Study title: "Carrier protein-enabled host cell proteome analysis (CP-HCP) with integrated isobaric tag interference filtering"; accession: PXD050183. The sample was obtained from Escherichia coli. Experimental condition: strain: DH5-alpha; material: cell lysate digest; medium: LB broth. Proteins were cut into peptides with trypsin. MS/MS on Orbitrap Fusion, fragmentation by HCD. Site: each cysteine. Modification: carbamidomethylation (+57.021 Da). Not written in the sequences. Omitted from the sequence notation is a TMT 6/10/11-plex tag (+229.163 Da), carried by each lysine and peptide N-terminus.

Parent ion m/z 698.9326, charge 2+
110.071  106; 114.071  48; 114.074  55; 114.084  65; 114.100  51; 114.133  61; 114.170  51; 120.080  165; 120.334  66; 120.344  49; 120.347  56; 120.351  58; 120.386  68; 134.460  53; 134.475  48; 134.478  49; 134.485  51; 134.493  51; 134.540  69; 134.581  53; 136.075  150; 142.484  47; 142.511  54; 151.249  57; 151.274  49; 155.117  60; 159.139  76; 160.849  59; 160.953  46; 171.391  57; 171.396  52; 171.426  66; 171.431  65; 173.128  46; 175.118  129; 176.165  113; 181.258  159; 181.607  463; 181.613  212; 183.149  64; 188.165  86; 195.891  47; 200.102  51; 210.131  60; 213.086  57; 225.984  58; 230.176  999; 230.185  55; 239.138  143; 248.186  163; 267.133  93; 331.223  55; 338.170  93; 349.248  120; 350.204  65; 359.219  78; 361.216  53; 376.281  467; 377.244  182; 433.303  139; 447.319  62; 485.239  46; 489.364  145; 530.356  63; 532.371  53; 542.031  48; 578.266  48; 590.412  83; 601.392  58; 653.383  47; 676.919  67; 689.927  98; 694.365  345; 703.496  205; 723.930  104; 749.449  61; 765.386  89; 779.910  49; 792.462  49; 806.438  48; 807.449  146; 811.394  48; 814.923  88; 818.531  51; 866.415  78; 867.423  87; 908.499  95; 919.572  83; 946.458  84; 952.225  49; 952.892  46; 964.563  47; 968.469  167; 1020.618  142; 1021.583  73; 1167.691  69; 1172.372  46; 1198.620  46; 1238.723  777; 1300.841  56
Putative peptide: FTTDLTLK (high, 99%)
Explained intensity: 23%
Bond coverage: 7 of 7
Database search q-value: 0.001
Protein: Protein AsmA (asmA, P28249)
Protein positions: 496-503
Species: Escherichia coli
Observed mass: 1395.851 Da
Order not shown by the fragments: none
Explained peaks: 376.281: y1+; 694.365: b4+; 703.496: y4+; 377.244: b1+; 120.080: immonium F; 807.449: b5+; 489.364: y2+; 1020.618: y7+; 349.248: a1+; 689.927: parent-H2O++; 908.499: b6+; 919.572: y6+; 590.412: y3+; 1021.583: b7+; 818.531: y5+